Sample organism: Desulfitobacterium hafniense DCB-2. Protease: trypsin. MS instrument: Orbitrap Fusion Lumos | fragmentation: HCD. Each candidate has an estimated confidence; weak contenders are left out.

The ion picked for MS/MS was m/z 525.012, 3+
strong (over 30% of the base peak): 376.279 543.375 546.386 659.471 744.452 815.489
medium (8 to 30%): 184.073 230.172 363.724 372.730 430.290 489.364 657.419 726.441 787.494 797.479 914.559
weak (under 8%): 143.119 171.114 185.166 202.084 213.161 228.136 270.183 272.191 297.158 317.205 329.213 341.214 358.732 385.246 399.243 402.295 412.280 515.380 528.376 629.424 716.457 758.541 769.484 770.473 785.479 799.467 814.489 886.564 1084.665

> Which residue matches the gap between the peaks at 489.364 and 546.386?
They sit 57.022 apart, and that matches glycine (G) (residue mass 57.021).

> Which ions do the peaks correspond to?
y1 +K(+229.16) at 376.279; y2 +I at 489.364; y3 +G at 546.386; y4 +I at 659.471; y5 +V at 758.541; b1 +(+229.16)-S at 317.205; b2 +I at 430.290; b3 +I at 543.375; b4 +N at 657.419; b5 +S at 744.452; b6 +A at 815.489; b7 +V at 914.559; b9 +IG at 1084.665; y3-H2O at 528.376; b2-H2O at 412.280; b5-H2O at 726.441; b6-H2O at 797.479; a2 at 402.295; a3 at 515.380; a4 at 629.424; a5 at 716.457; a6 at 787.494; a7 at 886.564; internal AV-CO at 143.119; internal AV at 171.114; internal NS-H2O at 184.073; internal VI-CO at 185.166; internal NS at 202.084; internal VI at 213.161; internal IN at 228.136; internal VIG at 270.183; intact tag at 230.172

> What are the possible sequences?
{"(+229.16)-SIINSAVIGIK(+229.16)": 0.99}

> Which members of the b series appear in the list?
b1, b2, b3, b4, b5, b6, b7 and b9.

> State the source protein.
Radical SAM domain protein (Dhaf_4178, B8FTU4), residues 103 to 113.

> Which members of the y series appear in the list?
y1, y2, y3, y4 and y5.